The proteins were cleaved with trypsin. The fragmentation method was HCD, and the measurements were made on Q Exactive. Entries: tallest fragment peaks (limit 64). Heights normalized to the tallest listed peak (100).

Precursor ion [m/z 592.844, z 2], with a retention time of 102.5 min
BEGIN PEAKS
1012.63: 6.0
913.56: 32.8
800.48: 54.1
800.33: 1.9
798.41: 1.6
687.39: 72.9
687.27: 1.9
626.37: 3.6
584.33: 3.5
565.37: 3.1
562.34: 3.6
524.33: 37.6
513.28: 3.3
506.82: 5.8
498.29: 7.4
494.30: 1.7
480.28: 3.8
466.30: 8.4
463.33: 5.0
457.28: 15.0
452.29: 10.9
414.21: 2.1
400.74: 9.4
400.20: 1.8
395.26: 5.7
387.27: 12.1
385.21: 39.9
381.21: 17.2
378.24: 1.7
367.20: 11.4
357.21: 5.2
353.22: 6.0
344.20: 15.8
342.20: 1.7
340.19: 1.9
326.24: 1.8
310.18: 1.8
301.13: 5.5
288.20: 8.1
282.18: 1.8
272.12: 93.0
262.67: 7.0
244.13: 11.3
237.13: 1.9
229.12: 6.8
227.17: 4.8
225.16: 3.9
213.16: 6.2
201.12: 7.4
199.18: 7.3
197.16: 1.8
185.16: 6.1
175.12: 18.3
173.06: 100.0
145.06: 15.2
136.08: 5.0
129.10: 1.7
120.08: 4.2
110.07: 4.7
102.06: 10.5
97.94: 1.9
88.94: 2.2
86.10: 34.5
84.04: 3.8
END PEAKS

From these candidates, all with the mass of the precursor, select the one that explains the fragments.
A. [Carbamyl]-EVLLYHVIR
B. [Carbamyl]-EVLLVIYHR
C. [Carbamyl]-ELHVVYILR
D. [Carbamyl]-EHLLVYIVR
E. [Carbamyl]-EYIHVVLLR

(A)

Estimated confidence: 90%
Explained peaks: b1 at 173.06; b2 at 272.12; y5 at 687.39; y6 at 800.48; b3 at 385.21; y4 at 524.33; imm L/I at 86.10; y7 at 913.56; y1 at 175.12; y5++ at 344.20; a1 at 145.06; y7++ at 457.28; y3 at 387.27; b3-H2O at 367.20; a2 at 244.13; imm E at 102.06; y6++ at 400.74; y2 at 288.20; b4 at 498.29; int. LL-CO at 199.18; y4++ at 262.67; int. VL at 213.16; int. VL-CO at 185.16; y8 at 1012.63; y8++ at 506.82; int. YH at 301.13; a3 at 357.21; imm Y at 136.08; int. LL at 227.17; imm H at 110.07; imm E-H2O at 84.04; b4-H2O at 480.28; parent-NH3++ at 584.33; int. LYHV at 513.28; int. LYH at 414.21; int. HV at 237.13; int. YHV at 400.20; int. VLL at 326.24; b6 at 798.41